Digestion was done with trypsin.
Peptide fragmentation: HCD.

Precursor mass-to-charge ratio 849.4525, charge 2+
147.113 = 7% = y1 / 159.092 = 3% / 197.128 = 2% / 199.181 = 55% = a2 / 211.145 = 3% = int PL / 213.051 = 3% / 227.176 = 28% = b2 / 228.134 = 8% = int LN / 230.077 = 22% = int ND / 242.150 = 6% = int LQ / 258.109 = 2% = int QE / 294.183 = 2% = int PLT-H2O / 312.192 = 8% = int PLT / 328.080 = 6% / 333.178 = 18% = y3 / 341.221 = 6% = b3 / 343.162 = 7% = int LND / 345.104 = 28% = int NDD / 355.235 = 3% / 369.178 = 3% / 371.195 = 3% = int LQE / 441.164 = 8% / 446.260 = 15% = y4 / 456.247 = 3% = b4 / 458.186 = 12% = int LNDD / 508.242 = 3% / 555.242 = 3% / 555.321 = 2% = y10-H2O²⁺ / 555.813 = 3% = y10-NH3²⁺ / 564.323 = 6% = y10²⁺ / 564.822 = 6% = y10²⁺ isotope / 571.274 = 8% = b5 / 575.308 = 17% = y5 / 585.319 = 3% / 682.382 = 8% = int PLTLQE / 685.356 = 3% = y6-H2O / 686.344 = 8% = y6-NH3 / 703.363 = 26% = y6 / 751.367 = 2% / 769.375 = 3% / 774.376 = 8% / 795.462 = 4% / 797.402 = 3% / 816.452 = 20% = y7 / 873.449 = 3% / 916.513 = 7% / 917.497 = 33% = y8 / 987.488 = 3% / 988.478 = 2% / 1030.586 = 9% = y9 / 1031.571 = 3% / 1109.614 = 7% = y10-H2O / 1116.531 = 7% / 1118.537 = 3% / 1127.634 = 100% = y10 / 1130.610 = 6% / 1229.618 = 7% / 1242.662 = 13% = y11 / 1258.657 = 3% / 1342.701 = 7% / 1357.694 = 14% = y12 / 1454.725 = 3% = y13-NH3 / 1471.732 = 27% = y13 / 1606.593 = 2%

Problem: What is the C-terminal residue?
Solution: Residue: lysine (K).

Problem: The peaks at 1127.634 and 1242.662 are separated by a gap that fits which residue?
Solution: Gap: 115.028 | Match: aspartate (D) | Residue mass: 115.027

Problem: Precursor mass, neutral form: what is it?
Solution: Subtract 1.00728 from the m/z and multiply the result by 2: 1696.890 Da.

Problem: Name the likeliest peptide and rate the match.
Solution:
1. ILNDDPLTLQEIGEK - high, 99%